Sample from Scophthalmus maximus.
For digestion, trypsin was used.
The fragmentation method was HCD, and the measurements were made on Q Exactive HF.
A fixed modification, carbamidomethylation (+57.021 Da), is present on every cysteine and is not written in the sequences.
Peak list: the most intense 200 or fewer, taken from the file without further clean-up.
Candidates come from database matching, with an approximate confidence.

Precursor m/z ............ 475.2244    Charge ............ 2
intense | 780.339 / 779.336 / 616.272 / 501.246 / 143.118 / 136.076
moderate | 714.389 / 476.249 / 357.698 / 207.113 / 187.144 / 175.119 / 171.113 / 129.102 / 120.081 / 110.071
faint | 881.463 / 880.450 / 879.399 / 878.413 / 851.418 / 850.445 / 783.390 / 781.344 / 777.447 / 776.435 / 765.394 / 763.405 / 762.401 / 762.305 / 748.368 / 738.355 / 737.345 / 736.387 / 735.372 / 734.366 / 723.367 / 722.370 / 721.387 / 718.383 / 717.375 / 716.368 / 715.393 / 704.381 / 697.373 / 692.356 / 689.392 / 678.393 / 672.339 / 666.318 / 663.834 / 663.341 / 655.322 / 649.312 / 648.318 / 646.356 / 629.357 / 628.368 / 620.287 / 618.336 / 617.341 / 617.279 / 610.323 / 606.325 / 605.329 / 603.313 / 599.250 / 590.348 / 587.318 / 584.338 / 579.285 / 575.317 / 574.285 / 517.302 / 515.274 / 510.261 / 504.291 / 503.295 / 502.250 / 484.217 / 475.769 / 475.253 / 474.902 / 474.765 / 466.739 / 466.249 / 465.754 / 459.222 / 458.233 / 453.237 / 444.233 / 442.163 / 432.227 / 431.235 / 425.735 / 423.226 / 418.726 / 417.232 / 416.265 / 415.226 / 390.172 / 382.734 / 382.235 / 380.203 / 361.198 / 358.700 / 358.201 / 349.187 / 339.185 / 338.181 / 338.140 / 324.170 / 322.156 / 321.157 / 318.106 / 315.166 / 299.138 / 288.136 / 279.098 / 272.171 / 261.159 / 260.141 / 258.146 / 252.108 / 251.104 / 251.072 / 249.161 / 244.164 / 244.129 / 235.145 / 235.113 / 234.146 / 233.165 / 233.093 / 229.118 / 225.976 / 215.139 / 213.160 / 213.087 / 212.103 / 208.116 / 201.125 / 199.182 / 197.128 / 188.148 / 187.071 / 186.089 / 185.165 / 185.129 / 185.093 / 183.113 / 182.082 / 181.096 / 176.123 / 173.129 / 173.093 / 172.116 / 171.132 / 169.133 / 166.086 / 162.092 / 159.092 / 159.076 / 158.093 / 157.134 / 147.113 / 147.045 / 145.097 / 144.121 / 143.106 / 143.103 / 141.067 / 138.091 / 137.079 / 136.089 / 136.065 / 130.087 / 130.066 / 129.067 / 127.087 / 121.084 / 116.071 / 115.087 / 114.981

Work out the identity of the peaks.
imm Y: 136.08
imm Y isotope: 137.08
a2: 143.12
a2 isotope: 144.12
y1-NH3: 158.09
b2: 171.11
b2 isotope: 172.12
y1: 175.12
y1 isotope: 176.12
int. YD-CO: 251.10
int. YD-CO isotope: 252.11
int. YD: 279.10
y2-NH3: 321.16
y2: 338.18
y2 isotope: 339.19
y5++: 390.17
int. YDY: 442.16
y3-NH3: 484.22
y3: 501.25
y3 isotope: 502.25
y4-NH3: 599.25
y4: 616.27
y4 isotope: 617.28
y5-NH3: 762.31
y5: 779.34
y5 isotope: 780.34
y5 2nd isotope: 781.34
y6: 878.41

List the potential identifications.
AVYDYYR
Est. probability: 0.99

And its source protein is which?
(S)-2-hydroxy-acid oxidase (hao1, A0A8D3AX35), residues 22 to 28; number of other genes with the same peptide: 2.

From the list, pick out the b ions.
b2.

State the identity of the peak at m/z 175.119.
For m/z 175.119, the assignment is y1: the last residue (R), charge 1+.

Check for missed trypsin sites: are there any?
None.